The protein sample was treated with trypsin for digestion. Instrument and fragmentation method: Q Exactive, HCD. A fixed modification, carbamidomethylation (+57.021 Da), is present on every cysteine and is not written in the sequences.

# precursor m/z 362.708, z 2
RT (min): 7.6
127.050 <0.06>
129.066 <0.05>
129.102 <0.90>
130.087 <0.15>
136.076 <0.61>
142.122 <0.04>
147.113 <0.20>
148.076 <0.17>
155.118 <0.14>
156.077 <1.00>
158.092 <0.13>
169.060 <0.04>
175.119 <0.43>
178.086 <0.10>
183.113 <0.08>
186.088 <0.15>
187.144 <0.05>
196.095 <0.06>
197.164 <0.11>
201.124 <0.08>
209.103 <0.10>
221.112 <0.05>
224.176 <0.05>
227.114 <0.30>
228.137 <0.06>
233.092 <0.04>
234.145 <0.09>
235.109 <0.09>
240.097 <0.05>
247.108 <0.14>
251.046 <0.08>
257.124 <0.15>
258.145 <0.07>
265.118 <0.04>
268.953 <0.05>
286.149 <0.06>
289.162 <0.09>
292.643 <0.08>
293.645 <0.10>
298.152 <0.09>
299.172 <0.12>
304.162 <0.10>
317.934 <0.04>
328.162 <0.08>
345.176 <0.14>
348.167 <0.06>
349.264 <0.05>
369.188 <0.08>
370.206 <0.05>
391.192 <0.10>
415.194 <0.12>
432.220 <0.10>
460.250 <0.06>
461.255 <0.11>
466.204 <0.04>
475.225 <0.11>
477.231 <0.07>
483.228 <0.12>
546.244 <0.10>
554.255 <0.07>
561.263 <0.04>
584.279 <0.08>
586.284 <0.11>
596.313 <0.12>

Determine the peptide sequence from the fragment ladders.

The neutral mass calculated from the precursor m/z 362.708 and charge 2+ is 723.401 Da.

y series, C-terminal end first, starting from the mass of water plus a proton (19.018):
y1 156.077: +137.059 = H
y2 227.114: +71.037 = A
y3 298.152: +71.038 = A
y4 369.188: +71.036 = A
y5 483.228: +114.040 = N
y6 596.313: +113.085 = L/I
Mass difference, last y ion to MH+: 128.10 = K

The assignment is KLNAAAH, and calculation gives its mass as 723.403 Da. The mass differences alone cannot distinguish L from I.

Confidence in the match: 0.99
Labelled peaks: y1 +H at 156.08, y2 +A at 227.11, y3 +A at 298.15, y4 +A at 369.19, y5 +N at 483.23, y6 +L at 596.31, y2-H2O at 209.10, y5-NH3 at 466.20, b2-H2O at 224.18, NAA internal at 257.12, LNA internal at 299.17, NAAA internal at 328.16, LNAA internal at 370.21